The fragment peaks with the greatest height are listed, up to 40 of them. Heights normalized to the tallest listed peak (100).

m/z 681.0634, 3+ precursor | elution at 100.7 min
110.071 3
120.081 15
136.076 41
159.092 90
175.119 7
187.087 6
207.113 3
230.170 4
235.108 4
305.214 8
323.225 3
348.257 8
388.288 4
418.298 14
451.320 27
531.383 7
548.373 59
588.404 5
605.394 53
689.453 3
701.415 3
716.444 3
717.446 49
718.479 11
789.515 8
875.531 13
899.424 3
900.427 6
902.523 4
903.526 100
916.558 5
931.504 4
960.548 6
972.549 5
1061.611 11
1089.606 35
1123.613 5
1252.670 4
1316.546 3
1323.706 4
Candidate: (+304.21)-ILGEWWYALGPK(+304.21)
Confidence: high, 99%
Elemental formula: C88[13C]14H151N17[15N]4O22; Calculated monoisotopic mass: 2040.1694 Da; Mass error: -0.5 ppm; Explained intensity: 85%; Bonds covered: 11 of 11; Observed mass: 2040.168 Da; Order not shown by the fragments: none
Ion assignments:
y1: 451.320
y2: 548.373
y3: 605.394
y4: 718.479
y5: 789.515
b1: 418.298
b2: 531.383
b3: 588.404
b4: 717.446
b5: 903.526
b6: 1089.606
b7: 1252.670
b8: 1323.706
a4: 689.453
a5: 875.531
a6: 1061.611
internal YA-CO: 207.113
internal YA: 235.108
imm Y: 136.076
imm W: 159.092
cleaved tag: 305.214

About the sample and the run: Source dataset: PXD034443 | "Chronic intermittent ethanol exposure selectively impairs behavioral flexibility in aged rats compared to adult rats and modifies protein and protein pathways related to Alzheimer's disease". Source organism: Rattus norvegicus. The protease here was trypsin. Acquisition instrument: Q Exactive HF.